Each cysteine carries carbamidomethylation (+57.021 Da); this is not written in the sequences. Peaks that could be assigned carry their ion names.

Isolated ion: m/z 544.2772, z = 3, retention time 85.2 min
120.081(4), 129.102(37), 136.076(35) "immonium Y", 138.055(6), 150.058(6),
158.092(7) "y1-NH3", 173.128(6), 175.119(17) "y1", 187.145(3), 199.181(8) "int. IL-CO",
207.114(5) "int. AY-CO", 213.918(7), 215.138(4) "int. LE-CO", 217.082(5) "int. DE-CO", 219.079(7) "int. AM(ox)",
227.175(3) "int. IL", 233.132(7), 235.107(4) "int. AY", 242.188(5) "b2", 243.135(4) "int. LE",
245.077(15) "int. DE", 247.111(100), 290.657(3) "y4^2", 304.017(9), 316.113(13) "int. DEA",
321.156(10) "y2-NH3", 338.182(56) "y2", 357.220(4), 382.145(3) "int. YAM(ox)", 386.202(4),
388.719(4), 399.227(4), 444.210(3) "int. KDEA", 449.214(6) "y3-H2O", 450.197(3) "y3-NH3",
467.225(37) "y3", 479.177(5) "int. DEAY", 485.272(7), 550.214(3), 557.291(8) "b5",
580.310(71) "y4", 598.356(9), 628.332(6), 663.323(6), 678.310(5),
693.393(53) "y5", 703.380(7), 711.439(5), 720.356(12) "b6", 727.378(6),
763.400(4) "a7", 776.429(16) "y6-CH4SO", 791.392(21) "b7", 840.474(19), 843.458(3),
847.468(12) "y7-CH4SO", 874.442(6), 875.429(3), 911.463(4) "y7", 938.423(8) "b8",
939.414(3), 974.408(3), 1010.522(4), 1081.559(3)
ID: LKDEAYAM(ox)ILEYR
P(correct): 0.98
Elemental formula: C73H115N17O23S
Calculated mass: 1629.8072 Da
Intensity explained: 61%
Cleavages seen: 9 of 12
Protein: DUF465 domain-containing protein (HCBAA847_2110, A0AAI8QHS5)
Residues: 58-70
Organism: Helicobacter cinaedi
Neutral mass: 1629.810 Da
Residues whose order the peaks leave open: L1-K2, D3-A5

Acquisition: Sampled organism(s): Helicobacter cinaedi CCUG 18818 = ATCC BAA-847. The sample: strain: ATCC BAA-847. Digestion enzyme: trypsin. The data come from Q Exactive HF.